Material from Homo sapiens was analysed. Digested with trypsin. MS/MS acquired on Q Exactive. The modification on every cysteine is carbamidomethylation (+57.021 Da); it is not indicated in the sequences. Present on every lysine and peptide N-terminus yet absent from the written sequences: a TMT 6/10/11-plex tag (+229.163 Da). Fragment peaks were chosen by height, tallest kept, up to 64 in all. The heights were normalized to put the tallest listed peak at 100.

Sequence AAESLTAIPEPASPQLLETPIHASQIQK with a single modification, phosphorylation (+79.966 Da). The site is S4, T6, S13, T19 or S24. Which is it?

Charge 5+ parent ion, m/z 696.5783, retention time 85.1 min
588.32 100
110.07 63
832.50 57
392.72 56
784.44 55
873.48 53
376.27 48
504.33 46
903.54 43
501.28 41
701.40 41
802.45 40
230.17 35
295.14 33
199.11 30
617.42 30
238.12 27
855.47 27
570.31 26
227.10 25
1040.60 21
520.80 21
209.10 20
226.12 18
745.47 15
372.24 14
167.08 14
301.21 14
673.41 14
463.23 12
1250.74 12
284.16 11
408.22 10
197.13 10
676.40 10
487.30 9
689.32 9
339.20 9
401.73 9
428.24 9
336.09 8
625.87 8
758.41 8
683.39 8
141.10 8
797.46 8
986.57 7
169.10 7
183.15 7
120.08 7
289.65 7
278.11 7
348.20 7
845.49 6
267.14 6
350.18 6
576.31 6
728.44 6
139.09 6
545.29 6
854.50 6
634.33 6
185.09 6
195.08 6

Result: site S13, AAESLTAIPEPAS(ph)PQLLETPIHASQIQK. S13 fits y10^2 at 676.40 and y12^2 at 797.46; the alternative, T19, fails to. When tested against b6 at 802.45, b7 at 873.48 and b8 at 986.57, the placement at S13 holds and the placement at T6 does not. A fit to b4 at 588.32, b5 at 701.40 and b7 at 873.48 is obtained with S13 and not with S4.

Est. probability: 98%
Ions assigned: 588.32 is b4 | 110.07 is imm. H | 832.50 is y5 | 784.44 is b6-H2O | 873.48 is b7 | 376.27 is y1 | 504.33 is y2 | 903.54 is y6 | 501.28 is b3 | 701.40 is b5 | 802.45 is b6 | 230.17 is tag ion | 199.11 is TP internal | 617.42 is y3 | 855.47 is b7-H2O | 570.31 is b4-H2O | 227.10 is PE internal | 1040.60 is y7 | 520.80 is y7^2 | 209.10 is HA internal | 226.12 is PQ internal | 745.47 is y4 | 372.24 is b2 | 301.21 is b1 | 673.41 is a5 | 1250.74 is y9 | 676.40 is y10^2 | 487.30 is y2-NH3 | 339.20 is PQL internal | 336.09 is PAS(ph) internal | 625.87 is y9^2 | 683.39 is b5-H2O | 141.10 is PA-CO internal | 797.46 is y12^2 | 986.57 is b8 | 169.10 is PA internal | 348.20 is PIH internal | 845.49 is y13-NH3^2 | 728.44 is y4-NH3 | 634.33 is PIHASQ internal